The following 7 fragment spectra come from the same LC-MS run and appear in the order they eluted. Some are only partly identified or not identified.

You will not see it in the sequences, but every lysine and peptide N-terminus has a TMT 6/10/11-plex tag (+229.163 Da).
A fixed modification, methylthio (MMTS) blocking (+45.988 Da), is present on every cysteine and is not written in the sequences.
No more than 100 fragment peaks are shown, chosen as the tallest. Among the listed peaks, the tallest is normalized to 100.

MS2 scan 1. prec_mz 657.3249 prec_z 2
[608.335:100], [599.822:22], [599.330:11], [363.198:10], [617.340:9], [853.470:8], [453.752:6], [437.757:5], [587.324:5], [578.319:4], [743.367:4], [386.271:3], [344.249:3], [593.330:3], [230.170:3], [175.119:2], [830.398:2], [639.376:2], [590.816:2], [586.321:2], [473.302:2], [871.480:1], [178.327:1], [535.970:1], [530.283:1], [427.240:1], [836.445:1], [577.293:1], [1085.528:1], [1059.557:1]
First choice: RSPS[Phospho]VDSTR
Assignment confidence: 90%
Other possibilities: RS[Phospho]PSVDSTR, probability 5%
The fragments leave the site open.
Monoisotopic mass: 1312.6339 Da; Cleavages seen: 5 of 8; Species: Mus musculus; Residues the ladder does not order: P3-S4, V5-D6, S7-T8
Assignments, assuming the first:
175.119  y1
230.170  whole tag
363.198  y3
386.271  b1
427.240  b6-98(2+)
473.302  b2
577.293  y5
608.335  precursor-98(2+)
639.376  b4-98
743.367  y7-98
830.398  y8-98
853.470  b6-98

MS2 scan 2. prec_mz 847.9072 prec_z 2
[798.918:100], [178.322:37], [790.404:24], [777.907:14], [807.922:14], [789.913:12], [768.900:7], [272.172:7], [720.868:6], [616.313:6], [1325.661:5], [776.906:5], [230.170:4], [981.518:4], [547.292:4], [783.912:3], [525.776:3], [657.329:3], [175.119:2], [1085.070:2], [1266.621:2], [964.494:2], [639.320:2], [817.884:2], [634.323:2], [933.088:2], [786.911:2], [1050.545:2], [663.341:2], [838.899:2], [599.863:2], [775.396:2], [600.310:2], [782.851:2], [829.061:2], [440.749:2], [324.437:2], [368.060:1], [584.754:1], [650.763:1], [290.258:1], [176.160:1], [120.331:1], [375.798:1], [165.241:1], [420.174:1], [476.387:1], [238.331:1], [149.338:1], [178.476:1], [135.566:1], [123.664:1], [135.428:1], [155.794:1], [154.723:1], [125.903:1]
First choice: TSES[Phospho]PARGPSGSPR
Assignment confidence: 98%
Other possibilities: none close
Monoisotopic mass: 1693.7988 Da; Cleavages seen: 6 of 13; Species: Mus musculus; Residues the ladder does not order: T1-E3, P5-R7, P9-S12
Assignments:
175.119  y1
230.170  whole tag
272.172  y2
525.776  y11-98(2+)
547.292  b3
600.310  y6
616.313  b4-98
639.320  y7-18
657.329  y7
663.341  b12-98(2+)
798.918  precursor-98(2+)
838.899  precursor-18(2+)
964.494  y10-17
981.518  y10
1050.545  y11-98
1266.621  y13-98
1325.661  b12-98

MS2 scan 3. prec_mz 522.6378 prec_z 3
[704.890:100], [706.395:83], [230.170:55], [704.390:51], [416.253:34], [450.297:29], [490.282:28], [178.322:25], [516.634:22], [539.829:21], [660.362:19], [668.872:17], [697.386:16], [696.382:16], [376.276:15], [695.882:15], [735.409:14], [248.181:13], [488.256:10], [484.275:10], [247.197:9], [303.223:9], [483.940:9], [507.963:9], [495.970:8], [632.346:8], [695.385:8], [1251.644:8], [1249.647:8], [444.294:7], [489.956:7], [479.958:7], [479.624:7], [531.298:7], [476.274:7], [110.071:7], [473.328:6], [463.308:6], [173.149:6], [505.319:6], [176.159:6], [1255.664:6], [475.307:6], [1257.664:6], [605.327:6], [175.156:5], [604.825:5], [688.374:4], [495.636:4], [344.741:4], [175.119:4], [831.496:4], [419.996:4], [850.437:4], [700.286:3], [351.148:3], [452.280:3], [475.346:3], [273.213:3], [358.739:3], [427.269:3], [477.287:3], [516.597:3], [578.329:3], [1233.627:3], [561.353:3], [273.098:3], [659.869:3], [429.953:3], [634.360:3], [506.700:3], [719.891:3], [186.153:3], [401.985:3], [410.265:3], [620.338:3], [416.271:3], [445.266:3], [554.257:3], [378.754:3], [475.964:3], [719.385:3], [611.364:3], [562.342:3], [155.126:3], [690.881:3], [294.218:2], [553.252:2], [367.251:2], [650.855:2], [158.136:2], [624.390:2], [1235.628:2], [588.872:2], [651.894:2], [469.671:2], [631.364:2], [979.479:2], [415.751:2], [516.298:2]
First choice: KEDETEK
Assignment confidence: 90%
Other possibilities: none close
Monoisotopic mass: 1564.8917 Da; Cleavages seen: 5 of 6; Species: Mus musculus; Residues the ladder does not order: E4-T5
Assignments:
230.170  whole tag
294.218  b1(2+)
358.739  b2(2+)
376.276  y1
416.253  b3(2+)
505.319  y2
516.634  precursor-18(3+)
531.298  b5(2+)
735.409  y4
831.496  b3
850.437  y5
979.479  y6

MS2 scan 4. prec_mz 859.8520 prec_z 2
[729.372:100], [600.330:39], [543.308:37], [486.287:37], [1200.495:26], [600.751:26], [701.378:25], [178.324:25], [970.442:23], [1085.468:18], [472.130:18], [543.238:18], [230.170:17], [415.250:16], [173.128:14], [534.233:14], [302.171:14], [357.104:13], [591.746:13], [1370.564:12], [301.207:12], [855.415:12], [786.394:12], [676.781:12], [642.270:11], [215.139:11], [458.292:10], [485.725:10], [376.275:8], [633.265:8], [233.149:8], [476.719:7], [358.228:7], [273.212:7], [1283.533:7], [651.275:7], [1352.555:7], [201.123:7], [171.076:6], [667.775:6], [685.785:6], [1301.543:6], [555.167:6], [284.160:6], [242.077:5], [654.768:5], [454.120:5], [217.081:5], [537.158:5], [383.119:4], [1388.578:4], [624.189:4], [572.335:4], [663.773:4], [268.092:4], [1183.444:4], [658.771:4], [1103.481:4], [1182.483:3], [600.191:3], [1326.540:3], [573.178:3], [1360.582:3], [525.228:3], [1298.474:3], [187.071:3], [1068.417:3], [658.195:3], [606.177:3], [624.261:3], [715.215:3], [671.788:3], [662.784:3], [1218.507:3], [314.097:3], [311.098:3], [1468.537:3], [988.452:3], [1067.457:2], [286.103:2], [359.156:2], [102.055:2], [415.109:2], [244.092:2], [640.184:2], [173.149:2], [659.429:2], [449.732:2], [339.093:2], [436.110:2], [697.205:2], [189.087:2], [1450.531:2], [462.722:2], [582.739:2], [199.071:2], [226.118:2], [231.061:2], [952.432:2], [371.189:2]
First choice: AGGAGGEGS[Phospho]DDDTSLT
Assignment confidence: 99%
Other possibilities: none close
Monoisotopic mass: 1717.6883 Da; Cleavages seen: 12 of 15; Species: Mus musculus; Residues the ladder does not order: S9-D10, T13-S14, L15-T16
Assignments:
102.055  y1-18
171.076  internal TS-18
173.128  internal SL-28
187.071  internal GE
189.087  internal TS
199.071  internal DT-18
201.123  internal SL
215.139  y2-18
217.081  internal DT
230.170  whole tag
231.061  internal DD
233.149  y2
244.092  internal GGE
273.212  a1
301.207  b1
302.171  y3-18
358.228  b2
415.250  b3
458.292  a4
486.287  b4
543.308  b5
572.335  a6
600.330  b6
701.378  a7
729.372  b7
786.394  b8
855.415  b9-98
970.442  b10-98
1068.417  b10
1085.468  b11-98
1183.444  b11
1200.495  b12-98
1298.474  b12
1301.543  b13-98
1388.578  b14-98
1468.537  b14-18

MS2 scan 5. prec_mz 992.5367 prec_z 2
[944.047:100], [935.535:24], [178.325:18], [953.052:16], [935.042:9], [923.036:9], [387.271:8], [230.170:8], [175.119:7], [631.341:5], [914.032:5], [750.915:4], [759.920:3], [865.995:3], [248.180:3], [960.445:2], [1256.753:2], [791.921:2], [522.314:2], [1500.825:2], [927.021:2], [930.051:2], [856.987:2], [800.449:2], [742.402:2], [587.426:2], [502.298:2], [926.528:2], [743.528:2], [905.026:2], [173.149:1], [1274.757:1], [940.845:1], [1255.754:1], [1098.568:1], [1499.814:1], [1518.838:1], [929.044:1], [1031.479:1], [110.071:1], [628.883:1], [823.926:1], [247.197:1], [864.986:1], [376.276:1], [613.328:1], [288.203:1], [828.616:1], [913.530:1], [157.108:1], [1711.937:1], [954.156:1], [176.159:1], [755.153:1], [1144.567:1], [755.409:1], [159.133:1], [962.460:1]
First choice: KRLS[Phospho]QSDEDVIR
Assignment confidence: 45%
Other possibilities: KRLSQS[Phospho]DEDVIR, probability 45%
The fragments leave the site open.
Species: Mus musculus
Assignments, assuming the first:
157.108  y1-18
175.119  y1
230.170  whole tag
288.203  y2
387.271  y3
502.298  y4
587.426  b1
613.328  y5-18
631.341  y5
743.528  b2
828.616  a3
1255.754  b7-98
1499.814  b9-98
1500.825  b9-98 M+1

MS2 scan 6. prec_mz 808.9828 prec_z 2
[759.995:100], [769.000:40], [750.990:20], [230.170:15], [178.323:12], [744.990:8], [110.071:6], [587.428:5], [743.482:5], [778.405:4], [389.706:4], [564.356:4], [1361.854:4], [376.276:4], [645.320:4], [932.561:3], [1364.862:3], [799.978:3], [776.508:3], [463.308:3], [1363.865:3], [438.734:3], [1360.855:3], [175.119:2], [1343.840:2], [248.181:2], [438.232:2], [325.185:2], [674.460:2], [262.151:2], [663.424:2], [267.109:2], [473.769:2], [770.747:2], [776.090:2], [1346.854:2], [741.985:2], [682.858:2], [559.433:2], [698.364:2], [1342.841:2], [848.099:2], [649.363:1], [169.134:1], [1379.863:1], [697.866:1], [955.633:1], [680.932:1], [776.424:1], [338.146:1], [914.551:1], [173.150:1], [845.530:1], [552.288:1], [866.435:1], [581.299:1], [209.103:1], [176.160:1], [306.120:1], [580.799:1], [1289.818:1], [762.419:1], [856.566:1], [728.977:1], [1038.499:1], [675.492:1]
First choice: KSS[Phospho]LVTSK
Assignment confidence: 99%
Other possibilities: none close
Monoisotopic mass: 1615.9519 Da; Cleavages seen: 7 of 7; Species: Mus musculus; Residues the ladder does not order: none
Assignments:
230.170  whole tag
376.276  y1
463.308  y2
559.433  a1
564.356  y3
587.428  b1
663.424  y4
674.460  b2
743.482  b3-98
759.995  precursor-98(2+)
776.508  y5
799.978  precursor-18(2+)
845.530  y6-98
856.566  b4-98
932.561  y7-98
955.633  b5-98

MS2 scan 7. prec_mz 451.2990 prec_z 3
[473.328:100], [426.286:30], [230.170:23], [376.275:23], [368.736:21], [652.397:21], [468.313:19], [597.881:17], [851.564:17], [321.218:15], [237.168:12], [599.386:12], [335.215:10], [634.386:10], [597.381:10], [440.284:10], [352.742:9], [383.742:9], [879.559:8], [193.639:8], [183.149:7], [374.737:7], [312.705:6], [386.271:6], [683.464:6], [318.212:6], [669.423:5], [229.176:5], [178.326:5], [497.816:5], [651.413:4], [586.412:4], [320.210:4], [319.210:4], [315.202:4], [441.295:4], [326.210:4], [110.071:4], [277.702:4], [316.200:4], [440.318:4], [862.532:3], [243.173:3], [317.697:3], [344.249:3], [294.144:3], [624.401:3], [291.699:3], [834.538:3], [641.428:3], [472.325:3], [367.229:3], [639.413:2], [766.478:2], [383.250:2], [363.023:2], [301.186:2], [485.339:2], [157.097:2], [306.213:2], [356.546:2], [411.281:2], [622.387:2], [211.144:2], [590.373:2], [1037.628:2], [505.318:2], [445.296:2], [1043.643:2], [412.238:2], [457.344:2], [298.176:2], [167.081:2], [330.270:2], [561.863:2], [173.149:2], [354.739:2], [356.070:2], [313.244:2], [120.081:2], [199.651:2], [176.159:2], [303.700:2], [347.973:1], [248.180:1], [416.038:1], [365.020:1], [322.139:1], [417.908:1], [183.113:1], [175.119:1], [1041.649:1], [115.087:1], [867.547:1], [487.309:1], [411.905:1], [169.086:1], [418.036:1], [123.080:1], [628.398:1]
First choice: RVPSPLPK
Assignment confidence: 99%
Other possibilities: none close
Monoisotopic mass: 1350.8753 Da; Cleavages seen: 7 of 7; Species: Mus musculus; Residues the ladder does not order: none
Assignments:
183.149  internal PL-28
193.639  b1(2+)
211.144  internal PL
230.170  whole tag
237.168  y2(2+)
243.173  b2(2+)
291.699  b3(2+)
298.176  internal SPL
326.210  b4-18(2+)
335.215  b4(2+)
374.737  b5-18(2+)
376.275  y1
383.742  b5(2+)
386.271  b1
440.284  b6(2+)
445.296  precursor-18(3+)
457.344  a2
468.313  b2-17
473.328  y2
485.339  b2
586.412  y3
641.428  a4
651.413  b4-18
652.397  b4-17
669.423  b4
683.464  y4
766.478  b5
851.564  a6
862.532  b6-17
867.547  y6
879.559  b6

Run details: Organism(s): Mus musculus. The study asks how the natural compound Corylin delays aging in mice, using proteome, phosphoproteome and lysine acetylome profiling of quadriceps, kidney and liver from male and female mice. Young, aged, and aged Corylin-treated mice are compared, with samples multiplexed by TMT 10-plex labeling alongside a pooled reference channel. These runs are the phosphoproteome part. The sample: strain: C57BL/6J; material: quadriceps muscle; extract: TiO2 phosphopeptide enrichment (acetyl-lysine flow-through); sex: male; mixed groups: young, aged, aged + Corylin, pooled reference. Proteolytic enzyme: trypsin. These spectra were measured on Orbitrap Fusion Lumos.